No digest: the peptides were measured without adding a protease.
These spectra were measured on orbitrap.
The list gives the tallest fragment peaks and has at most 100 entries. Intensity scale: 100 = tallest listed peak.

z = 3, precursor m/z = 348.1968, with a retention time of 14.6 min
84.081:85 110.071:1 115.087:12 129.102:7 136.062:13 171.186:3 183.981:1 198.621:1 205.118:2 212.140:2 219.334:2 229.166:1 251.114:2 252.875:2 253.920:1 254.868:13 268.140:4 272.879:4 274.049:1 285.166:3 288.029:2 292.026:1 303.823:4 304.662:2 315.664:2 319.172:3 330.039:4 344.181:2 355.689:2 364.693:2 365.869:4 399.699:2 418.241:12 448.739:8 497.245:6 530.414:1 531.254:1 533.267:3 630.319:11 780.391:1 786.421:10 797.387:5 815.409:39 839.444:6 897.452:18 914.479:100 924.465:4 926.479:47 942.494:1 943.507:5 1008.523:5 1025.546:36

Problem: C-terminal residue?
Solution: Valine [V].

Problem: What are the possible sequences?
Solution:
1. KQRPDGRSV - 0.99

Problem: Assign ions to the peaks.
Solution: 84.081 (imm(K-NH3)) | 198.621 (b3-NH3^2) | 205.118 (y2) | 229.166 (a2) | 304.662 (b5-NH3^2) | 315.664 (y6^2) | 418.241 (y4) | 448.739 (y8-H2O^2) | 497.245 (int QRPD) | 533.267 (y5) | 630.319 (y6) | 786.421 (y7) | 897.452 (y8-NH3) | 914.479 (y8)

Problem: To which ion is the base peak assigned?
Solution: m/z 914.479, ion y8, the last 8 residues (QRPDGRSV), charge 1+.

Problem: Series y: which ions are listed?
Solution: y2, y4, y5, y6, y7 and y8.

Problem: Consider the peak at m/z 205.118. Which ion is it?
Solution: The peak at m/z 205.118 comes from y2, that is, the last 2 residues (SV), charge 1+.